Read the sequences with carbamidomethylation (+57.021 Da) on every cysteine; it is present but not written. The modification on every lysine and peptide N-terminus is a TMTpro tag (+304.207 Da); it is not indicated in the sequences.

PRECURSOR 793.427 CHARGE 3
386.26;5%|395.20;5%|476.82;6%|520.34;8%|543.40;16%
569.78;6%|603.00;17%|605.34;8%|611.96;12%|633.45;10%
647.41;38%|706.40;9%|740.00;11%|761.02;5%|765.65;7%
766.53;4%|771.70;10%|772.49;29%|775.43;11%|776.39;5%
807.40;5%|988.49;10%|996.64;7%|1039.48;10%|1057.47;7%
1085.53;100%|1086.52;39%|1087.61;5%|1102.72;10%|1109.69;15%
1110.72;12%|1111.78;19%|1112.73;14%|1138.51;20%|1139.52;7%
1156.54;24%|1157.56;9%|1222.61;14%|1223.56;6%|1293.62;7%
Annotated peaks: 988.49 -> y9; 1085.53 -> y10; 543.40 -> y10²⁺; 1222.61 -> y11; 611.96 -> y11²⁺; 605.34 -> b4; 706.40 -> b5; 807.40 -> b6; 1057.47 -> b8; 1156.54 -> b9; 1293.62 -> b10; 647.41 -> b10²⁺; 996.64 -> b17²⁺; 1102.72 -> b19²⁺; 603.00 -> y11-H2O²⁺; 1039.48 -> b8-H2O; 1138.51 -> b9-H2O; 1086.52 -> y10 13C; 1139.52 -> b9-H2O 13C; 1157.56 -> b9 13C; 1223.56 -> y11 13C
Likeliest peptide: GSGVTTYSVHPGTVQSELVR
Confidence: secure
Bond coverage: 9 of 19; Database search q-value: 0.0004

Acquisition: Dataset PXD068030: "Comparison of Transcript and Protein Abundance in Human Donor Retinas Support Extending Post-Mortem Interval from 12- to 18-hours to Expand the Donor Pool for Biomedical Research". The sample comes from Homo sapiens. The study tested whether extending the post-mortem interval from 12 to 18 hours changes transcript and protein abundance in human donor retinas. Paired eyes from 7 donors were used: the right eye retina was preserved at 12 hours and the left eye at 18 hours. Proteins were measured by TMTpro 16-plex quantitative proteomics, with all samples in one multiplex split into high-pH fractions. Sample conditions: material: retina (macular punch inferior to fovea); mixed in multiplex: post-mortem interval 12 h and 18 h, 7 donors; fraction: high pH fraction 22% acetonitrile. Proteins were cut into peptides with trypsin. Setup: Orbitrap Eclipse, CID. Expect fragment mass errors of up to 0.5 m/z.